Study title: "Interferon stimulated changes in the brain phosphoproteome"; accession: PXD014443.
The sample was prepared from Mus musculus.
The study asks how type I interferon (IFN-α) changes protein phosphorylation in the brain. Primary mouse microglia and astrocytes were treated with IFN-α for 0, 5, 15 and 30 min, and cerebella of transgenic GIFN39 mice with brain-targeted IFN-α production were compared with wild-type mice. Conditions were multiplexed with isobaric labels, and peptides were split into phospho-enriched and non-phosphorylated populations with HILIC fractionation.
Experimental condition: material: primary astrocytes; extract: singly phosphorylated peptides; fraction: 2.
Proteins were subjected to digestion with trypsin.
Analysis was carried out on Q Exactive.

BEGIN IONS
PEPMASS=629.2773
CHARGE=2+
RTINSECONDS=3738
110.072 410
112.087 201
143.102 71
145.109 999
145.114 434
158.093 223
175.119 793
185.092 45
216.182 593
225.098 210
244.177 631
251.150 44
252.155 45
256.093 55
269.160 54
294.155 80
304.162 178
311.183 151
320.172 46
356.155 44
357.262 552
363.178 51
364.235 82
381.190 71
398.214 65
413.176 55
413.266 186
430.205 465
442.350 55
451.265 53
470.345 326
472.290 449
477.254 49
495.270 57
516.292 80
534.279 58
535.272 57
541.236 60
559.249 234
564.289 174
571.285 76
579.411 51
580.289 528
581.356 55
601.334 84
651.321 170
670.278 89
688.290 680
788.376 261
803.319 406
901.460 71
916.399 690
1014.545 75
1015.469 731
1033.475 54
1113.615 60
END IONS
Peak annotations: 145.109: tag ion, 175.119: y1+, 916.399: y8-H3PO4+, 688.290: y6-H3PO4+, 244.177: b1+, 216.182: a1+, 357.262: b2+, 580.289: parent-H3PO4++, 430.205: y4-H3PO4+, 472.290: b3+, 803.319: y7-H3PO4+, 559.249: y5-H3PO4+, 158.093: y1-NH3+, 112.087: imm(R-NH3), 304.162: y2+, 601.334: b4+
Proposed sequence: [iTRAQ4plex]-VLDEEGS[Phospho]ER
Probability: 99%
Elemental formula: C45[13C]3H81N13[15N]O23P
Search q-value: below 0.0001
Protein match: 17S U2 SnRNP complex component HTATSF1 (Htatsf1, Q8BGC0)
Location: 607-615
Organism: Mus musculus
Neutral mass: 1256.540 Da